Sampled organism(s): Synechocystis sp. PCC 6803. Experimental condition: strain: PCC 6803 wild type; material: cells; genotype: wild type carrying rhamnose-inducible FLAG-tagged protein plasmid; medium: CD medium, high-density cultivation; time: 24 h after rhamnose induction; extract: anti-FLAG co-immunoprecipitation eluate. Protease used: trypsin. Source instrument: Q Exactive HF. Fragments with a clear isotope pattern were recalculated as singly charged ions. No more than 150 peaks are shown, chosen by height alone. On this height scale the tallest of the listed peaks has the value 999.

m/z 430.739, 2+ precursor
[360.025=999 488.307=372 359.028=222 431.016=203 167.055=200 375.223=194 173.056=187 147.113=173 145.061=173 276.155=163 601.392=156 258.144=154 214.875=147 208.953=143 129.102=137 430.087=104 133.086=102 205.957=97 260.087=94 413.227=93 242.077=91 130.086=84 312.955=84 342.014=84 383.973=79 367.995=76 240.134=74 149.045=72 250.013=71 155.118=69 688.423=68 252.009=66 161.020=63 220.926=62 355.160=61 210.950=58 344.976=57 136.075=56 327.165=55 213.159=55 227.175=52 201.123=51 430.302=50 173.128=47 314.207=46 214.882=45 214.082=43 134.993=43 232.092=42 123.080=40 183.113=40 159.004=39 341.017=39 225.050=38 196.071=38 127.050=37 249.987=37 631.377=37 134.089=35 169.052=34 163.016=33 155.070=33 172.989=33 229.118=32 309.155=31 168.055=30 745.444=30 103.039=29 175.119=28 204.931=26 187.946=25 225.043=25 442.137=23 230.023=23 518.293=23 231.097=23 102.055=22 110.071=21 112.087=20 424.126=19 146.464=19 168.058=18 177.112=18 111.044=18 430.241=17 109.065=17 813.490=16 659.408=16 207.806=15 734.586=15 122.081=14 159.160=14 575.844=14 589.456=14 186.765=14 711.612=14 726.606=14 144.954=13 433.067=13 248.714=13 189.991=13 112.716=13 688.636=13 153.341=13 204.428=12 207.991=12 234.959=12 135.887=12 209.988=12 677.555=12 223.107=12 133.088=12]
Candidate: DGSILVEK
Match probability: 0.99
Lower-ranked matches: none
Molecular formula: C37H65N9O14
Calculated monoisotopic mass: 859.4651 Da
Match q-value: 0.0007
Protein: Ferredoxin (slr0148, P74447)
Residues: 150-157
Species: Synechocystis sp.
Residues the ladder does not order: none
Matched peaks: 147.113 (y1) | 276.155 (y2) | 375.223 (y3) | 488.307 (y4) | 601.392 (y5) | 688.423 (y6) | 745.444 (y7) | 173.056 (b2) | 260.087 (b3) | 129.102 (y1-H2O) | 130.086 (y1-NH3) | 258.144 (y2-H2O) | 242.077 (b3-H2O) | 355.160 (b4-H2O) | 145.061 (a2) | 232.092 (a3) | 314.207 (int. SIL) | 102.055 (immonium E)